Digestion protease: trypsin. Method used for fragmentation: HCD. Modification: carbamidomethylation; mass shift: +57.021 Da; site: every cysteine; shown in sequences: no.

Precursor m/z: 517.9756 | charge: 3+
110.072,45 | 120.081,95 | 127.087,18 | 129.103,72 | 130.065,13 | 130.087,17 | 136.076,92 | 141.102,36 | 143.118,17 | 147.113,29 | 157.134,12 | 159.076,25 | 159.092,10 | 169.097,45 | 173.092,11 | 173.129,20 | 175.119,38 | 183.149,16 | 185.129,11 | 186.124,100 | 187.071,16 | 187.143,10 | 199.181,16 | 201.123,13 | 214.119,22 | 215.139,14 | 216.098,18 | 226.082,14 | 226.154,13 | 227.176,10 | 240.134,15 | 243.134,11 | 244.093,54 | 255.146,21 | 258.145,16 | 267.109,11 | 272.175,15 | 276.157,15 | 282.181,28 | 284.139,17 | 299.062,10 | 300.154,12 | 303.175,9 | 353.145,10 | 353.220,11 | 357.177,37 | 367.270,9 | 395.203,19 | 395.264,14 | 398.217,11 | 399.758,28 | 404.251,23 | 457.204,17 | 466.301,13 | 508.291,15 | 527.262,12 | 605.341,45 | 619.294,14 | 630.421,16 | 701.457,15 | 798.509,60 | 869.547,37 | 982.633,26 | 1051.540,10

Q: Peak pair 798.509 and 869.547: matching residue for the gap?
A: A difference of 71.038 is observed; it matches alanine (A), residue mass 71.037.

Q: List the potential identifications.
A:
1. NVNEIIAPALIKEK (prob. 99%)

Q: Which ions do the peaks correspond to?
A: 186.124 [a_2], 129.103 [y_1-H2O], 798.509 [y_7], 357.177 [internal-NEI], 869.547 [y_8], 147.113 [y_1], 282.181 [internal-IAP], 399.758 [y_7++], 982.633 [y_9], 404.251 [y_3], 214.119 [b_2], 457.204 [b_4], 130.087 [y_1-NH3], 630.421 [y_5], 258.145 [y_2-H2O], 240.134 [internal-APA], 701.457 [y_6], 276.157 [y_2], 395.264 [internal-IIAP], 353.220 [internal-IAPA]